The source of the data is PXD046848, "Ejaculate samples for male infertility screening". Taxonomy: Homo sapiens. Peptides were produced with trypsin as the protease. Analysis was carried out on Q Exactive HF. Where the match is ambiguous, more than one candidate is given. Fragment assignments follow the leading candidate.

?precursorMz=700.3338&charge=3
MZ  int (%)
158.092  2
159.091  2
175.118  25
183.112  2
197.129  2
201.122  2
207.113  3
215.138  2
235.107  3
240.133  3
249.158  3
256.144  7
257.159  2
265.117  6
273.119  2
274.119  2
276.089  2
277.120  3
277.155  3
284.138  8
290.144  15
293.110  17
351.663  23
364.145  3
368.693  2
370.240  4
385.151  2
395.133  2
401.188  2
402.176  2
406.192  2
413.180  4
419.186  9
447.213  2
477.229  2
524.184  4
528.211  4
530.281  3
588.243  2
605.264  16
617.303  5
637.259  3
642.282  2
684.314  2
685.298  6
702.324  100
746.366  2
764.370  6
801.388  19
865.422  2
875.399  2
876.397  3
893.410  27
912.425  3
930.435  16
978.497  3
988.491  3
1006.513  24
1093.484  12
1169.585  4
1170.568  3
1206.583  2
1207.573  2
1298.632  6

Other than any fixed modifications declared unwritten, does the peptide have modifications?
Reportable modification: yes; carbamidomethylation on C4.

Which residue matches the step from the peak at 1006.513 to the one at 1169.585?
The distance between the peaks is 163.072, which fits the residue mass of tyrosine (Y), 163.063.

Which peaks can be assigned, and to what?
{"175.12": "y1+", "290.14": "y2+", "419.19": "y3+", "605.26": "y4+", "702.32": "y5+", "351.66": "y5++", "801.39": "y6+", "930.44": "y7+", "1093.48": "y8+", "1206.58": "y9+", "257.16": "b2+", "370.24": "b3+", "530.28": "b4+", "617.30": "b5+", "764.37": "b6+", "893.41": "b7+", "447.21": "b7++", "1006.51": "b8+", "1169.59": "b9+", "1298.63": "b10+", "158.09": "y1-NH3+", "273.12": "y2-NH3+", "588.24": "y4-NH3+", "684.31": "y5-H2O+", "685.30": "y5-NH3+", "912.43": "y7-H2O+", "240.13": "b2-NH3+", "746.37": "b6-H2O+", "875.40": "b7-H2O+", "876.40": "b7-NH3+", "988.49": "b8-H2O+", "865.42": "a7+", "978.50": "a8+", "197.13": "VP internal", "207.11": "SF-CO internal", "235.11": "SF internal", "249.16": "IY-CO internal", "256.14": "PW-CO internal", "265.12": "YE-CO internal", "274.12": "LC[Carbamidomethyl] internal", "277.16": "IY internal", "284.14": "PW internal", "293.11": "YE internal", "395.13": "C[Carbamidomethyl]SF internal", "402.18": "QLC[Carbamidomethyl] internal", "406.19": "EIY internal", "413.18": "PWE internal", "477.23": "SFEI internal", "159.09": "immonium W"}

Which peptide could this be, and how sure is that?
KQLC[Carbamidomethyl]SFEIYEVPWEDR
Est. probability: 99%
Could also be: none